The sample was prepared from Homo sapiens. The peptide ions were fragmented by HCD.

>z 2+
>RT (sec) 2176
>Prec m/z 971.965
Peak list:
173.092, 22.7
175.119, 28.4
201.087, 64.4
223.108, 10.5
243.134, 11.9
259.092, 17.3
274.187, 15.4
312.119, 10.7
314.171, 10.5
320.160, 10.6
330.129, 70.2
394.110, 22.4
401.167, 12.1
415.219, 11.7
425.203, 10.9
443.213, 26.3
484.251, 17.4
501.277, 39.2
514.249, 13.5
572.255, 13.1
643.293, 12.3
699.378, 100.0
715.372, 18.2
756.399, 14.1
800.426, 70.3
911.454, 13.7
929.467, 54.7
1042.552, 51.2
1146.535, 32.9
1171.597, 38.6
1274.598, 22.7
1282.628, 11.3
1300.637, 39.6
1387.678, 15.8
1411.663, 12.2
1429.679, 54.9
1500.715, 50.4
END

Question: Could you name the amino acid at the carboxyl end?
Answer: R (arginine).

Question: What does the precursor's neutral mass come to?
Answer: Taking the proton mass 1.00728 off the m/z and then multiplying by 2 gives 1941.915 Da.

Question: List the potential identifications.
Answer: AEELAEEELETPTPTQR 99%

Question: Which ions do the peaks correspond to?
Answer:
a2 173.092
y1 175.119
b2 201.087
int(EL) 243.134
int(EE) 259.092
b3-H2O 312.119
int(ELA) 314.171
b3 330.129
a4 415.219
b4-H2O 425.203
b4 443.213
y4-NH3 484.251
y4 501.277
b5 514.249
b6 643.293
y6 699.378
y7 800.426
y8-H2O 911.454
y8 929.467
y9 1042.552
y10 1171.597
y11-H2O 1282.628
y11 1300.637
y12-H2O 1411.663
y12 1429.679
y13 1500.715

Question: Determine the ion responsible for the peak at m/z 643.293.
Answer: mz=643.293; ion=b6; description=the first 6 residues (AEELAE), charge 1+

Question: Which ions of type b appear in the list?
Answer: b2, b3, b4, b5 and b6.

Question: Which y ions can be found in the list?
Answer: y1, y4, y6, y7, y8, y9, y10, y11, y12 and y13.

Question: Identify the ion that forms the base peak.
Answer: m/z: 699.378 | Ion: y6 | Description: the last 6 residues (PTPTQR), charge 1+